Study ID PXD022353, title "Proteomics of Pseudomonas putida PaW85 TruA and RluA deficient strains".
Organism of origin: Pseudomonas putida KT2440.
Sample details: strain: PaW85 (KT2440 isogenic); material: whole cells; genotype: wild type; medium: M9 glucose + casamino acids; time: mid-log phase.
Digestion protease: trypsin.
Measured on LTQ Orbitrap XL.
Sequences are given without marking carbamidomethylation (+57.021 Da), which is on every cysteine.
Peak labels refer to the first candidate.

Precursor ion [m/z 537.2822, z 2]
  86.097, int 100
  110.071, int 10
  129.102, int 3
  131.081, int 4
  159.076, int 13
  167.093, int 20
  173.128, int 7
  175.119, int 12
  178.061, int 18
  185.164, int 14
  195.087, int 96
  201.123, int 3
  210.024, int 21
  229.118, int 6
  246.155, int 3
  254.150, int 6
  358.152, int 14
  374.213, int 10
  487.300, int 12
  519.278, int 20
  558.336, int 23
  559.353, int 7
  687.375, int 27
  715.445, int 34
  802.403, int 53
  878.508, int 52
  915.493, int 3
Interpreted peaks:
175.12: y1
246.16: y2
374.21: y3
487.30: y4
558.34: y5
687.38: y6
802.40: y7
915.49: y8
159.08: b2
254.15: b3-18
131.08: a2
173.13: internal-SL-28
201.12: internal-SL
229.12: internal-LD
86.10: imm L/I
Candidates, best first:
* ASLDEALQAR (99%)
Calculated monoisotopic mass: 1072.5513 Da | Intensity explained: 48% | Cleavages seen: 8 of 9 | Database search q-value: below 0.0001 | Protein's organism: Pseudomonas putida | Order not fixed by the main ion series: A1-S2